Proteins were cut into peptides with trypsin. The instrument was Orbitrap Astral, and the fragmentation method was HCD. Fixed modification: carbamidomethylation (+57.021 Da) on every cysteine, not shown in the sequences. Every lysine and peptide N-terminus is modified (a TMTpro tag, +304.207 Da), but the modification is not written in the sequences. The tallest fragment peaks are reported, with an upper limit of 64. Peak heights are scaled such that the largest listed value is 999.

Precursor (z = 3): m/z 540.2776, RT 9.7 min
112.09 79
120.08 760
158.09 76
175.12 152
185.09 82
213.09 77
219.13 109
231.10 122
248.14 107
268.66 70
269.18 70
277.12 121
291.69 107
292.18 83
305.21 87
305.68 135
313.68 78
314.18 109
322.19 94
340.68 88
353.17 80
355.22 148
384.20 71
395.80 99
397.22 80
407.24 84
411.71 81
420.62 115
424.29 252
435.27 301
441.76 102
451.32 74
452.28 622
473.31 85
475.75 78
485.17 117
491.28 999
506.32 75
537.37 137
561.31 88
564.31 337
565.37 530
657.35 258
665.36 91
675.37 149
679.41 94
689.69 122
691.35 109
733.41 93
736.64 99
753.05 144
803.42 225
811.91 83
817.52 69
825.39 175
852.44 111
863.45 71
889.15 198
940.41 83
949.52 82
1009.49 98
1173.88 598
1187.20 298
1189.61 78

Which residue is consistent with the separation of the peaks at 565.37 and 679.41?
That is a gap of 114.04, so it matches asparagine (N) (residue mass 114.04).

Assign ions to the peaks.
y1 +R at 175.12, y2 +F at 322.19, y3 +L at 435.27, y4 +E at 564.31, y5 +T at 665.36, y6 +C at 825.39, y7 +D at 940.41, b1 +F at 452.28, b2 +I at 565.37, b3 +N at 679.41, y1-NH3 at 158.09, a1 at 424.29, a2 at 537.37, immonium R-NH3 at 112.09, immonium F at 120.08, whole tag at 305.21

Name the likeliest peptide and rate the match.
1. FINDCTELFR: 0.99

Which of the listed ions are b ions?
b1, b2 and b3.

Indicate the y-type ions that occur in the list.
y1, y2, y3, y4, y5, y6 and y7.